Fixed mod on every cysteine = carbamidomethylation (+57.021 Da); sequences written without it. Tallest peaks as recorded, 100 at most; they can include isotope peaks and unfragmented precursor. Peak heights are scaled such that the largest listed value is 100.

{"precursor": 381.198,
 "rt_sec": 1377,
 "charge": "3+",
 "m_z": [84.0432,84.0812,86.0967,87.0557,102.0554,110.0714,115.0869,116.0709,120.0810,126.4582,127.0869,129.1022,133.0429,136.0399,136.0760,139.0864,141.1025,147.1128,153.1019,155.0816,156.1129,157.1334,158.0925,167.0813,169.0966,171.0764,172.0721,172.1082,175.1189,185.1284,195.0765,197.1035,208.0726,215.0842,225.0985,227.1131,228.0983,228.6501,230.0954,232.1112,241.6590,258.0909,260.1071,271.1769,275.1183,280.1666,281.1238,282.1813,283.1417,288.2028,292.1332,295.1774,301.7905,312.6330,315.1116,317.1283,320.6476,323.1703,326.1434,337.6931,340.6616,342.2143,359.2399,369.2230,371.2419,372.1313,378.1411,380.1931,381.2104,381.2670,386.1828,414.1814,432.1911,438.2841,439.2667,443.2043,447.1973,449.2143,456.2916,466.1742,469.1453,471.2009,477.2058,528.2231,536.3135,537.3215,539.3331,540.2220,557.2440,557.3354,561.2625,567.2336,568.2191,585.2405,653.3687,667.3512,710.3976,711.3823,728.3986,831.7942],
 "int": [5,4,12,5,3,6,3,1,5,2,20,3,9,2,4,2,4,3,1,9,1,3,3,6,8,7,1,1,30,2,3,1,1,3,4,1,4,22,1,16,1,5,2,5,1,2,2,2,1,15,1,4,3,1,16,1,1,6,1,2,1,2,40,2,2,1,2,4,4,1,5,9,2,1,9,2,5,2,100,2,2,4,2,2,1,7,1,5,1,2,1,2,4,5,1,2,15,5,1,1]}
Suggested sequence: GPCVGNTPAIR (99%)
Calculated mass: 1140.5710 Da
Share of listed intensity explained: 73%
Cleavages seen: 9 of 10
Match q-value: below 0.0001
Protein match: Beta-glucosidase cel3A (SMACR_05638, A0A8S8ZIP8)
Position in protein: 65-75
Species: Sordaria macrospora
Annotation: 86.0967 is immonium L/I | 87.0557 is immonium N | 127.0869 is a2 | 133.0429 is immonium C(cam) | 141.1025 is int PA-CO | 155.0816 is b2 | 157.1334 is int AI-CO | 158.0925 is y1-NH3 | 169.0966 is int PA | 172.0721 is int GN | 175.1189 is y1 | 185.1284 is int AI | 228.6501 is y4²⁺ | 230.0954 is int PC-CO | 232.1112 is int CV-CO | 258.0909 is int PC | 260.1071 is int CV | 271.1769 is y2-NH3 | 282.1813 is int PAI | 288.2028 is y2 | 315.1116 is b3 | 317.1283 is int CVG | 342.2143 is y3-NH3 | 359.2399 is y3 | 386.1828 is a4 | 414.1814 is b4 | 438.2841 is y4-H2O | 439.2667 is y4-NH3 | 443.2043 is a5 | 456.2916 is y4 | 471.2009 is b5 | 528.2231 is int PCVGN | 539.3331 is y5-H2O | 557.3354 is y5 | 567.2336 is b6-H2O | 568.2191 is b6-NH3 | 585.2405 is b6 | 653.3687 is y6-H2O | 710.3976 is y7-H2O | 711.3823 is y7-NH3 | 728.3986 is y7

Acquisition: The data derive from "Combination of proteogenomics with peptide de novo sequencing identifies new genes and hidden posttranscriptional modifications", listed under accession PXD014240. The sample material stems from Sordaria macrospora. Sample conditions: strain: R19027 (wild type); genotype: wild type; genome: PRJNA391581; material: mycelium; time: 7 days; medium: BMM liquid medium; method: trypsin digestion, pH 8. Peptides were produced with trypsin as the protease.